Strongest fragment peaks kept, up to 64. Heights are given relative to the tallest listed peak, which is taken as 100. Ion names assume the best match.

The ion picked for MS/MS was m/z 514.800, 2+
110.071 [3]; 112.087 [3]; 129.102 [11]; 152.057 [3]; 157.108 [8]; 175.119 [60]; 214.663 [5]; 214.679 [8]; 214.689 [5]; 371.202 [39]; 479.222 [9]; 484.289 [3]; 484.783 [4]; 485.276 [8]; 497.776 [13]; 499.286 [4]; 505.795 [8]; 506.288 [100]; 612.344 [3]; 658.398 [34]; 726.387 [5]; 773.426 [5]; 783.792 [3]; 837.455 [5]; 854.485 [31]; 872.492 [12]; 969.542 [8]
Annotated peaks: 175.119: y1, 658.398: y5, 773.426: y6, 872.492: y7, 371.202: b3, 484.289: b4, 612.344: b5, 726.387: b6, 854.485: b7, 157.108: y1-H2O, 837.455: b7-NH3, 505.795: precursor-H2O++, 506.288: precursor-NH3++, 112.087: imm(R-NH3)
Interpretation: RVDIQNKR
Posterior probability: 99%
Calculated monoisotopic mass: 1027.5887 Da
Explained intensity: 79%
Cleavages seen: 7 of 7
From protein: Transcriptional activator protein Pur-alpha (Pura, P42669)
Taxon: Mus musculus
Measured neutral mass: 1027.585 Da

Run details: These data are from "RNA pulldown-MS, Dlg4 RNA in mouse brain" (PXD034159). Sample from Mus musculus. Sample conditions: material: brain lysate; extract: RNA pulldown eluate (biotin elution). Protease used: trypsin. Run on Q Exactive HF.